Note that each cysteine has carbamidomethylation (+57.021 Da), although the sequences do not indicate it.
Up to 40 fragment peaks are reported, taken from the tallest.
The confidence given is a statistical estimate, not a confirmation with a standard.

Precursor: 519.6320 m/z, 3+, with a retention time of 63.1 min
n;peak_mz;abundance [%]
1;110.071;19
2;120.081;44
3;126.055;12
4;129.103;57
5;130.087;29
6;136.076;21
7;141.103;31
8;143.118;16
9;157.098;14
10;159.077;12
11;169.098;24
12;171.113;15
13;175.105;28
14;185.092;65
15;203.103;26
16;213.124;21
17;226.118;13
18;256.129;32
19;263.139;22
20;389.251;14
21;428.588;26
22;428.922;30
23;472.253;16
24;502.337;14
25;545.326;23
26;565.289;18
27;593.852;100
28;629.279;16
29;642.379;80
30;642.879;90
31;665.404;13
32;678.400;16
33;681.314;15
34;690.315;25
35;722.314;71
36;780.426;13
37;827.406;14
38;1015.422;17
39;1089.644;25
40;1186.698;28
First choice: TTAPPPSLSAAFLRK
Est. probability: 0.90
Competing matches: -
PTMs: none
Chemical formula: C71H117N19O20
Monoisotopic mass: 1555.8722 Da
Matched intensity: 62%
Backbone bonds with an ion: 4 of 14
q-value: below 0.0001
Order taken from the database: P6-K15
Annotated peaks: 1089.644 y10, 545.326 y10++, 1186.698 y11, 593.852 y11++, 642.379 y12++, 428.588 y12+++, 203.103 b2, 129.103 y1-H2O, 130.087 y1-NH3, 185.092 b2-H2O, 256.129 b3-H2O, 141.103 AP-CO internal, 159.077 SA internal, 169.098 AP internal, 120.081 Imm-F, 428.922 y12+++ isotope, 642.879 y12++ isotope
Another precursor seems to contribute: DGSDYITLR (2+, m/z 520.26): 389.251 y3, 502.337 y4, 665.404 y5, 780.426 y6

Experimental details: The sample: material: tempeh; extract: SDS lysate, S-Trap tryptic peptides. The sample was digested using trypsin. The spectra come from Orbitrap Exploris 480, and fragmentation was by HCD.